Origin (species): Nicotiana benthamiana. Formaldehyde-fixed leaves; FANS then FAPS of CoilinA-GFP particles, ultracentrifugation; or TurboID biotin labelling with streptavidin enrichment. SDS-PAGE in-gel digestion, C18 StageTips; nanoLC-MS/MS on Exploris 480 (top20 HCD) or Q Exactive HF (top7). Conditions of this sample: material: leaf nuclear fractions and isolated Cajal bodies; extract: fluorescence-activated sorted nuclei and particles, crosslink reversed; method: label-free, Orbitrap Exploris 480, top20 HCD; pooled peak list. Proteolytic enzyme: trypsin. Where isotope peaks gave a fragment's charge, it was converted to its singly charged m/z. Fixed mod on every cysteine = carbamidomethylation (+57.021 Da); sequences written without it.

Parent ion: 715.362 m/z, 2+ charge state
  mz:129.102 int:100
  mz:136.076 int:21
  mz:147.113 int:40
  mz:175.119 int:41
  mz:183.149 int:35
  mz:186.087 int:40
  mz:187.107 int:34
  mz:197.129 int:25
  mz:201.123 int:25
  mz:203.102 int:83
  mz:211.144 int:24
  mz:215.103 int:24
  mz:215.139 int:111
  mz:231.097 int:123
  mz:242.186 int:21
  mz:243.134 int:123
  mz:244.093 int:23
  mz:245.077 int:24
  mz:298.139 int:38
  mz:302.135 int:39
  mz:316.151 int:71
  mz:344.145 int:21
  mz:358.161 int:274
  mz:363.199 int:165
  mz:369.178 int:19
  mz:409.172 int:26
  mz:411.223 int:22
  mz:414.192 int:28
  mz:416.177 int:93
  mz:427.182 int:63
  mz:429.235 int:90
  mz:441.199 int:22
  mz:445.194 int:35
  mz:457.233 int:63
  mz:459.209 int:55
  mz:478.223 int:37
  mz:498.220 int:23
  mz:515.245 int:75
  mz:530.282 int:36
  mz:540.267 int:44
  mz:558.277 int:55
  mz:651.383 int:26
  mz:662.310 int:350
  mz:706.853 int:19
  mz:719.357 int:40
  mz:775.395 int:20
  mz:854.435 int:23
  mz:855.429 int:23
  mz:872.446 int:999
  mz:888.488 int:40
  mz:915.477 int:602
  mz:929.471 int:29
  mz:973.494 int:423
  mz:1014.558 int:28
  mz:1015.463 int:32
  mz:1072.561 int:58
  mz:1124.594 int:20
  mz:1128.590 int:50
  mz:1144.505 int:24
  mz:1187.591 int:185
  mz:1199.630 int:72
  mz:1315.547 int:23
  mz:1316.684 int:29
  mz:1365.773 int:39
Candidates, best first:
1. TEANVPVNLESEK	near certain, 99%
Molecular formula: C60H100N16O24; Share of listed intensity explained: 26%; Residues the ladder does not order: T1-E2, P6-V7, N8-E12
Marked peaks: 915.477 = y8; 231.097 = b2; 129.102 = y1-H2O; 416.177 = b4; 203.102 = a2; 515.245 = b5; 1199.630 = y11; 459.209 = internal LESE; 1128.590 = y10; 719.357 = y6; 147.113 = y1; 302.135 = b3; 498.220 = b5-NH3; 706.853 = precursor-NH3^2